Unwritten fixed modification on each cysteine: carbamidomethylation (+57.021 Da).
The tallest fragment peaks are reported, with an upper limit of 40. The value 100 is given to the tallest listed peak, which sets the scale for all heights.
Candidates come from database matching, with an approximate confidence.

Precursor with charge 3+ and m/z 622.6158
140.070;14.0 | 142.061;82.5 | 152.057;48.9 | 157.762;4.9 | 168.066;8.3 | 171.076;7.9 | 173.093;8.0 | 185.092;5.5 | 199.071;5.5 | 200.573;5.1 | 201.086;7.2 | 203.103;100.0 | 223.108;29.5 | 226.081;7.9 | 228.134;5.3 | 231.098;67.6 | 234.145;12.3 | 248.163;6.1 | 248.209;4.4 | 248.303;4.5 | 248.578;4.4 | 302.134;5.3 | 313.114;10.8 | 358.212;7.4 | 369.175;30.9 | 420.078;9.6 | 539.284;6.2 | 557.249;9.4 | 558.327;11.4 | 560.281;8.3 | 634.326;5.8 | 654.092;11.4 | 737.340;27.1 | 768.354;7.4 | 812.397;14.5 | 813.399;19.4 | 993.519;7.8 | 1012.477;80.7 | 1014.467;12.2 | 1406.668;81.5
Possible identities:
1) ESNEPMRGDLPEYNSK 90%
PTMs: none
Share of listed intensity explained: 23%
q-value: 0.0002
Annotated peaks:
234.145  y2
737.340  y6
369.175  y6++
1406.668  y12
768.354  y13++
199.071  b2-H2O
313.114  b3-H2O
557.249  internal PMRGD

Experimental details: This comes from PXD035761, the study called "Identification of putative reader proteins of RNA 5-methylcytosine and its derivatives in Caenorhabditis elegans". The biological source of the sample is Caenorhabditis elegans. Sample details: material: whole worm lysate, RNA bait pulldown; time: gravid adult; medium: NGM plates with E. coli HB101. Proteins were cut into peptides with trypsin. Analysis was carried out on Q Exactive. Multiply charged fragments may be listed at their singly charged m/z, since the data were charge-deconvoluted.